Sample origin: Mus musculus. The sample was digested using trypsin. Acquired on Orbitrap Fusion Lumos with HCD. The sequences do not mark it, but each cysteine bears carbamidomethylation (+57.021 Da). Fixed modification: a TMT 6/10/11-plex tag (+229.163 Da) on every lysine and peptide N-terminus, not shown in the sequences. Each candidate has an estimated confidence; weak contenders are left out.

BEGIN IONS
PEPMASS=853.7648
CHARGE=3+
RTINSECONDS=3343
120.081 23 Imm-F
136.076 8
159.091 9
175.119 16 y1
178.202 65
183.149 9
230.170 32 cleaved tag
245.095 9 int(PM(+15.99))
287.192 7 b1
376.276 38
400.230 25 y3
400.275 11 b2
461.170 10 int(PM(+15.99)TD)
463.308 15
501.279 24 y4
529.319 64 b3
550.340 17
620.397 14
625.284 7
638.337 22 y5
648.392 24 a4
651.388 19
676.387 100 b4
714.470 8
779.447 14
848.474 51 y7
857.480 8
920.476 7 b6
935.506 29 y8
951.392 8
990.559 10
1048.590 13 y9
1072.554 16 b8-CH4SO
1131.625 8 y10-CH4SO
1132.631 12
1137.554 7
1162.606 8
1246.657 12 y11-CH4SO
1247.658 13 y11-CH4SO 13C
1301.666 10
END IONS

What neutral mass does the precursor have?
That works out to 2558.273 Da: (m/z − 1.00728) × 3.

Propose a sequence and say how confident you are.
GLEFPM(+15.99)TDLDM(+15.99)LSPIHTPQR
Conf.: 99%
Also possible: n/a

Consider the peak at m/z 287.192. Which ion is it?
m/z 287.192 is identified as b1, representing the first residue (G), charge 1+.

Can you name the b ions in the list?
b1, b2, b3, b4 and b6.

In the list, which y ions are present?
y1, y3, y4, y5, y7, y8 and y9.

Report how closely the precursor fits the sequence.
Error in ppm: +0.5 (calculated m/z 853.7643).